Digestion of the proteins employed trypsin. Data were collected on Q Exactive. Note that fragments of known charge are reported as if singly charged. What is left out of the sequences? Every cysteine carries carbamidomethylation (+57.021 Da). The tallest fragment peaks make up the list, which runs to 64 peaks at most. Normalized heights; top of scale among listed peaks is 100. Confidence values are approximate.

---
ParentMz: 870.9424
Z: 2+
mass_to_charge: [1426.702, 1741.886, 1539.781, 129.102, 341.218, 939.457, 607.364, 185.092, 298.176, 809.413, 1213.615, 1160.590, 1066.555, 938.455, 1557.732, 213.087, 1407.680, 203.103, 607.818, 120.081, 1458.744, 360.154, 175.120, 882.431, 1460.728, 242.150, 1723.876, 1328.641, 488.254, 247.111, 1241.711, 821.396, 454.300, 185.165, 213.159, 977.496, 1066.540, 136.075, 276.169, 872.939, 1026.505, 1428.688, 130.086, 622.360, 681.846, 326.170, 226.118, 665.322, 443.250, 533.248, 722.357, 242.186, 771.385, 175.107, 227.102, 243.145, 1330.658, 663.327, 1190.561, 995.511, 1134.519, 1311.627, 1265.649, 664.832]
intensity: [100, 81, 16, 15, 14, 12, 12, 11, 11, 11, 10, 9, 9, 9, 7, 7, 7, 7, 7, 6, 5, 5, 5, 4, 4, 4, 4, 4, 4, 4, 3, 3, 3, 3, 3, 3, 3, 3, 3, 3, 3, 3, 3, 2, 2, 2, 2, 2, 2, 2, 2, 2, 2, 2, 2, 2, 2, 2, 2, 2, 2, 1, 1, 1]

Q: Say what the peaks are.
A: 120.08 imm. F | 175.11 a2 | 175.12 y1 | 185.09 b2-H2O | 203.10 b2 | 298.18 b3-H2O | 326.17 internal-LPD | 360.15 internal-PDF | 607.36 y5 | 664.83 y11++ | 809.41 y7 | 938.46 y8 | 1066.56 y9 | 1134.52 b10 | 1213.62 y10 | 1311.63 y11-NH3 | 1328.64 y11 | 1407.68 y12-H2O

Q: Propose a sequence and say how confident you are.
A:
1. TTLPDFKESDFSVVR	secure

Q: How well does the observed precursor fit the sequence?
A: The computed m/z is 870.9438; the error is therefore -1.6 ppm.